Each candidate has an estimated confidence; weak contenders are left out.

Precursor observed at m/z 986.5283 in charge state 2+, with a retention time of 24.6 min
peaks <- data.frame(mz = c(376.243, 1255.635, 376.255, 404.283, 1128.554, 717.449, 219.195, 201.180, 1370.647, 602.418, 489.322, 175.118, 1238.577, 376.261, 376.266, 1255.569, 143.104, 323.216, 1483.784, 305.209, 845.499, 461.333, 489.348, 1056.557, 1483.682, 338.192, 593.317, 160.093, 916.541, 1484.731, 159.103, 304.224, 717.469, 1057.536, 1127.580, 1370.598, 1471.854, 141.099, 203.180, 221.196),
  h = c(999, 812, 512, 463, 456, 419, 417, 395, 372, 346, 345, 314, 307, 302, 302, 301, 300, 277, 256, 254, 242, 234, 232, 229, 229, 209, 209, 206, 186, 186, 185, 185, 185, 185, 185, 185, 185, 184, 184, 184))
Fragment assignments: 175.118: y1; 376.255: b1; 461.333: a2; 602.418: b3; 717.449: b4; 845.499: b5; 916.541: b6; 1238.577: y11-17; 1370.647: y12
Peptide candidates:
* (+304.21)-AILDQAGYNEVGVYR	fairly confident
Mods: an iTRAQ 8-plex tag on the N-terminus
Calculated mass: 1971.0368 Da
Matched intensity: 24%
Cleavages seen: 6 of 14
Residues whose order the peaks leave open: G7-Y14

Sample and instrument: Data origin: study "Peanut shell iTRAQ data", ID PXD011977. The sample under study is from Arachis hypogaea. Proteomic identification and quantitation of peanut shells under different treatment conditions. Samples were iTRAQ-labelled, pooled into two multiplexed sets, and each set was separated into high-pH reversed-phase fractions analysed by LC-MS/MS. The sample: run type: fraction series; material: shell; extract: high-pH reversed-phase peptide fraction; itraq channels: mixed treatment conditions. The protease here was trypsin. The measurements were made on TripleTOF 5600.